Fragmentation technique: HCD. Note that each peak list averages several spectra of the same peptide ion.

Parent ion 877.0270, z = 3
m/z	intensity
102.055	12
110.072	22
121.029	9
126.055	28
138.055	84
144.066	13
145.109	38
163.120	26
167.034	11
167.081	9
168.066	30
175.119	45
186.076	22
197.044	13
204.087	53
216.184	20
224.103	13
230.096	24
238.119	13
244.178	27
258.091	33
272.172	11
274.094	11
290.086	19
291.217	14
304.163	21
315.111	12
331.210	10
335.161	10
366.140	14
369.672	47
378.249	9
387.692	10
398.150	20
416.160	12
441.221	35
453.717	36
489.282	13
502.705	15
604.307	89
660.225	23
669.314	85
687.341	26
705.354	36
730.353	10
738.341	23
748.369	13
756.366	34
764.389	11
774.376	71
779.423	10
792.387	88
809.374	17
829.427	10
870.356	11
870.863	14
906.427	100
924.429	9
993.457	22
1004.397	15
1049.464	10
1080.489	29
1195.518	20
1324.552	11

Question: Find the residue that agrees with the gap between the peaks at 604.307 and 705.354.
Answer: The gap amounts to 101.047; the matching residue is threonine (T) at residue mass 101.048.

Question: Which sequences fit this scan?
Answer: [iTRAQ4plex]-VSTGDTSPC[Carbamidomethyl]GTEDSSPAS[Phospho]PMHER, 99%

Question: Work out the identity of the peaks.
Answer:
y8-H3PO4: 906.427
b5: 604.307
b7: 792.387
y5: 669.314
b7-H2O: 774.376
y6-H3PO4++: 369.672
y1: 175.119
cleaved tag: 145.109
y8-H3PO4++: 453.717
b6: 705.354
y3: 441.221
internal-PC[Carbamidomethyl]: 258.091
y10-H3PO4: 1080.489
b1: 244.178
b6-H2O: 687.341
internal-PC[Carbamidomethyl]-CO: 230.096
y6-H3PO4: 738.341
internal-PC[Carbamidomethyl]GTED: 660.225
y9-H3PO4: 993.457
imm(H): 110.072
y2: 304.163
y11-H3PO4: 1195.518
a1: 216.184
internal-MHE: 398.150
y7-H3PO4: 809.374
y8++: 502.705
y8: 1004.397
y16-H3PO4++ M+1: 870.863
b4: 489.282
internal-PC[Carbamidomethyl]GT: 416.160
internal-PC[Carbamidomethyl]G: 315.111
imm(E): 102.055
a7: 764.389
y16-H3PO4++: 870.356
y12-H3PO4: 1324.552
b9: 1049.464
y5++: 335.161
b2: 331.210

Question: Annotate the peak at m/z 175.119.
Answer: The m/z 175.119 peak is y1, meaning the last residue (R), charge 1+.

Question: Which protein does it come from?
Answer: Uncharacterized protein KIAA0930 homolog (Q3UE31), residues 262 to 284.